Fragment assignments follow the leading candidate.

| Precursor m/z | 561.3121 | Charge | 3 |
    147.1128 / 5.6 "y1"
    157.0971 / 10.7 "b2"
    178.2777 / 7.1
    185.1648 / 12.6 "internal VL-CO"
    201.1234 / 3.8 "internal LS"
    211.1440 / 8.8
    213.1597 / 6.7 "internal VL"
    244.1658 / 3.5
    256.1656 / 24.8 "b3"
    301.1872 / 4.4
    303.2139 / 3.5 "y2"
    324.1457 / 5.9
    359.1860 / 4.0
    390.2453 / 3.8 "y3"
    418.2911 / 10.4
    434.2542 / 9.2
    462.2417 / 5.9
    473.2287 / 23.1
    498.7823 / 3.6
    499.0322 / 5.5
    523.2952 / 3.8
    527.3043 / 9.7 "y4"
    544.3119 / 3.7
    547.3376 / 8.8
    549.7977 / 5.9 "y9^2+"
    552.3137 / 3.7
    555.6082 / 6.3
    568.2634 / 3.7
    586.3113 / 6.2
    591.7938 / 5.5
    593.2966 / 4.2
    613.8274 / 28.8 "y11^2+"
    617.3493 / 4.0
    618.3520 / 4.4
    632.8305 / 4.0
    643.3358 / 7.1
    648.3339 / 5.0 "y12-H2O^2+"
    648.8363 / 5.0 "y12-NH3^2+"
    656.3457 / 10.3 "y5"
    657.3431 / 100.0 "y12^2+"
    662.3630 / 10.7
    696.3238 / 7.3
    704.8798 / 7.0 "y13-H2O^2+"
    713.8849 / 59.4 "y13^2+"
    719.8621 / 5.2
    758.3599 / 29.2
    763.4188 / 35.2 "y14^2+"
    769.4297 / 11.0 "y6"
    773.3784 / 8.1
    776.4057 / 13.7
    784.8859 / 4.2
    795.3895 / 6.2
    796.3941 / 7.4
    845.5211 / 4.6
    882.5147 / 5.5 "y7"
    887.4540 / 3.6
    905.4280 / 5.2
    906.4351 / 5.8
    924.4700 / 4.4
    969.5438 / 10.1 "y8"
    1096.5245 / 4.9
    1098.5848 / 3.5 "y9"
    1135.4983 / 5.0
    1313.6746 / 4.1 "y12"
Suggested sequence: GVVLSGAESLLEHSRK [high, 99%]
Modified residues: none
Elemental formula: C72H124N22O24
Precursor error: -0.8 ppm
Matched intensity: 57%
Backbone bonds with an ion: 13 of 15
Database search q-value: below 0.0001
From protein: Uncharacterized protein KIAA1671 (KIAA1671, Q9BY89)
Protein positions: 1042-1057
Measured neutral mass: 1680.914 Da
Probable co-eluting peptide: RAMNLGDFNDIMRK/3 at m/z 560.95, with 359.1860 b3 | 434.2542 y3 | 473.2287 b4 | 547.3376 y4 | 586.3113 b5 | 643.3358 b6 | 662.3630 y5 | 758.3599 b7 | 776.4057 y6 | 905.4280 b8

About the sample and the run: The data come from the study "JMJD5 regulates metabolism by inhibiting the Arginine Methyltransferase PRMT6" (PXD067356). The study's record names Homo sapiens and Mus musculus. Sample conditions: genotype: JMJD5 catalytically dead mutant. Proteolytic enzyme: trypsin. Fragmentation: HCD; instrument: Orbitrap Fusion Lumos.